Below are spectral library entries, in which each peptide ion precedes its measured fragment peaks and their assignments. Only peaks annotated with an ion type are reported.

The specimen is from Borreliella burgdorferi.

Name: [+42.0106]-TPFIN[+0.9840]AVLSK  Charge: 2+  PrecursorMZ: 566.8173
```text
(84.081 | 69) (imm(K-17))
(86.097 | 604) (imm(L/I))
(120.081 | 999) (imm(F))
(129.103 | 261) (y1-18)
(130.087 | 63) (y1-17)
(147.113 | 128) (y1)
(216.135 | 93) (y2-18)
(234.145 | 271) (y2)
(300.193 | 16) (int VLS)
(329.219 | 44) (y3-18)
(347.230 | 255) (y3)
(428.288 | 22) (y4-18)
(446.299 | 160) (y4)
(501.270 | 38) (b4)
(687.337 | 47) (b6)
(758.411 | 19) (a7)
(768.396 | 22) (b7-18)
(786.406 | 72) (b7)
```
Probability: 99%

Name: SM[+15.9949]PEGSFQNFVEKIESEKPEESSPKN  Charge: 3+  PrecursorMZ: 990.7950
```text
(120.081 | 53) (imm(F))
(171.077 | 57) (b2-64)
(199.108 | 169) (int PE-28)
(226.156 | 399) (int KP)
(227.103 | 210) (int PE)
(235.075 | 502) (b2)
(261.157 | 93) (y2)
(284.125 | 133) (int PEG)
(358.210 | 381) (y3)
(371.158 | 88) (int PEGS)
(397.173 | 50) (b4-64)
(445.242 | 64) (y4)
(461.172 | 59) (b4)
(490.231 | 60) (int NFVE)
(518.228 | 45) (int PEGSF)
(532.274 | 118) (y5)
(646.284 | 66) (int PEGSFQ)
(661.315 | 63) (y6)
(790.360 | 48) (y7)
(801.405 | 46) (y14^2+)
(801.910 | 57) (y14^2+ isotope)
(887.414 | 669) (y8)
(912.775 | 434) (y24^3+)
(913.109 | 835) (y24^3+ isotope)
(915.465 | 62) (y16^2+)
(1015.509 | 176) (y9)
(1046.017 | 64) (y18^2+)
(1101.538 | 58) (y19-17^2+)
(1110.049 | 61) (y19^2+)
(1110.550 | 118) (y19^2+ isotope)
(1144.548 | 83) (y10)
(1183.582 | 146) (y20^2+)
(1227.099 | 83) (y21^2+)
(1231.583 | 246) (y11)
(1246.596 | 65) (y22-18^2+)
(1247.096 | 180) (y22-17^2+)
(1255.607 | 366) (y22^2+)
(1311.624 | 112) (y23-17^2+)
(1320.129 | 114) (y23^2+)
(1342.626 | 79) (y12-18)
(1343.611 | 98) (y12-17)
(1359.658 | 145) (y24-18^2+)
(1360.148 | 343) (y24-17^2+)
(1360.641 | 765) (y24-17^2+ isotope)
(1368.656 | 999) (y24^2+)
(1473.708 | 168) (y13)
(1601.795 | 100) (y14)
(1721.802 | 88) (b15-18)
(1730.850 | 102) (y15)
(1829.912 | 42) (y16)
(1830.905 | 51) (y16 isotope)
```
Probability: 99%

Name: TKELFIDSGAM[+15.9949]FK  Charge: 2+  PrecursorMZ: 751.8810
```text
(102.055 | 75) (imm(E))
(120.081 | 185) (imm(F))
(129.102 | 999) (y1-18)
(147.113 | 202) (y1)
(213.124 | 96) (b2-17)
(216.098 | 100) (int SGA)
(230.149 | 239) (b2)
(294.181 | 110) (y2)
(341.182 | 100) (b3-18)
(359.193 | 255) (b3)
(448.258 | 123) (y4-64)
(472.277 | 112) (b4)
(592.312 | 135) (y6-64)
(619.349 | 95) (b5)
(656.308 | 238) (y6)
(707.336 | 142) (y7-64)
(771.335 | 203) (y7)
(820.418 | 155) (y8-64)
(884.418 | 225) (y8)
(967.488 | 403) (y9-64)
(1031.488 | 235) (y9)
(1080.577 | 262) (y10-64)
(1144.565 | 187) (y10)
(1209.619 | 305) (y11-64)
(1273.616 | 287) (y11)
```
Probability: 99%